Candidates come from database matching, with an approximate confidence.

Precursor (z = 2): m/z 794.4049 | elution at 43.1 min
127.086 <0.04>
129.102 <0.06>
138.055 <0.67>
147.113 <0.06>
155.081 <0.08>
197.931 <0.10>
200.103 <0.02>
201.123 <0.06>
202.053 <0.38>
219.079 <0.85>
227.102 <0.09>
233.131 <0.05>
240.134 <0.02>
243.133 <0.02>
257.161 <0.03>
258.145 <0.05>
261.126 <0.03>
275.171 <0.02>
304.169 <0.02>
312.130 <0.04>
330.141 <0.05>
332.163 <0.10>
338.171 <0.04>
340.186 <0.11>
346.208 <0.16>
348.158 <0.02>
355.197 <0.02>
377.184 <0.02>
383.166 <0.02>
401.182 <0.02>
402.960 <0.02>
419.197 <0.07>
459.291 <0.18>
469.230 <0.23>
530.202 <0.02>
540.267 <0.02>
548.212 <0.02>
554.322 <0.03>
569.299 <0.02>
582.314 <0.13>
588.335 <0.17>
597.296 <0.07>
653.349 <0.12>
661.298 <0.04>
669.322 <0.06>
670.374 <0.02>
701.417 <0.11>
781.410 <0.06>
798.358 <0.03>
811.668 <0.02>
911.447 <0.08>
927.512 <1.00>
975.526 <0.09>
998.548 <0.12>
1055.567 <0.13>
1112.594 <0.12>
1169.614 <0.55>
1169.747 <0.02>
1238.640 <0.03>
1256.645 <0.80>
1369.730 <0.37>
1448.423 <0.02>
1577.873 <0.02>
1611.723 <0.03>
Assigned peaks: 147.113 [y1], 275.171 [y2], 346.208 [y3], 459.291 [y4], 588.335 [y5], 701.417 [y6], 927.512 [y8], 998.548 [y9], 1055.567 [y10], 1112.594 [y11], 1169.614 [y12], 1256.645 [y13], 1369.730 [y14], 219.079 [b2], 332.163 [b3], 419.197 [b4], 661.298 [b8], 129.102 [y1-H2O], 257.161 [y2-H2O], 258.145 [y2-NH3], 1238.640 [y13-H2O], 155.081 [b2-CH4SO], 355.197 [b4-CH4SO], 401.182 [b4-H2O], 597.296 [b8-CH4SO], 304.169 [a3], 200.103 [internal-AQ], 201.123 [internal-IS], 227.102 [internal-PE], 233.131 [internal-M(+15.99)I-CO], 243.133 [internal-EI], 261.126 [internal-M(+15.99)I], 340.186 [internal-PEI], 348.158 [internal-M(+15.99)IS], 469.230 [internal-PEIE], 582.314 [internal-PEIEI], 653.349 [internal-PEIEIA]
Best hit: AM(+15.99)ISGGGAPEIEIAQK (prob. 0.99)
Modified residues: oxidation on M2; Monoisotopic mass: 1586.7974 Da; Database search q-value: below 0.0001; Protein match: T-complex protein 1 subunit delta (G4VHD9); Species: Schistosoma mansoni; Stretches of unproven order: A1-M2, P9-E10

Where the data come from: Organism of origin: Schistosoma mansoni. The sample: material: esophageal fragment of adult worm; time: adult, 45 days after mouse infection. For digestion, trypsin was used. Instrument = Q Exactive HF.